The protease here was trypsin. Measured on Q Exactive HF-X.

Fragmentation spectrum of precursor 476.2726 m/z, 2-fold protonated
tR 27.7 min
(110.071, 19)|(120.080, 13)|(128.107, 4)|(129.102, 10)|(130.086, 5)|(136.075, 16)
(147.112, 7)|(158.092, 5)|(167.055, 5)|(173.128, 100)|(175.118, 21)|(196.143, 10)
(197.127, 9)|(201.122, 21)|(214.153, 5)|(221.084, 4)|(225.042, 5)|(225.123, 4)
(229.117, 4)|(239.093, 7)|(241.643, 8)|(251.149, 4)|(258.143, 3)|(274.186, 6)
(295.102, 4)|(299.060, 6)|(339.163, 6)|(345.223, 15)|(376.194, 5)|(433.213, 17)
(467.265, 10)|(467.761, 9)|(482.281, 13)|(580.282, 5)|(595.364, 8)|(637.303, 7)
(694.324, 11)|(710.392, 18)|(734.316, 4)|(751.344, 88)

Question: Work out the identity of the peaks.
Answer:
imm(H): 110.071
y1-NH3: 158.092
y1: 175.118
a2: 214.153
b2-NH3: 225.123
y4++: 241.643
y2: 274.186
b3-H2O: 339.163
y3: 345.223
p-H2O++: 467.265
p-NH3++: 467.761
y4: 482.281
y5: 595.364
y6: 710.392

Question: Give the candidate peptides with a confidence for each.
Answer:
1. QLDLHAVR (99%)

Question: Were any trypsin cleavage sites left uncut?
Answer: None present.

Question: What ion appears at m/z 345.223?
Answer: That peak, m/z 345.223, is y3: the last 3 residues (AVR), charge 1+.

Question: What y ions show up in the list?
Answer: y1, y2, y3, y4, y5 and y6.

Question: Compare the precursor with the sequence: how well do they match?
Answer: The computed m/z is 476.2722; the error is therefore +0.9 ppm.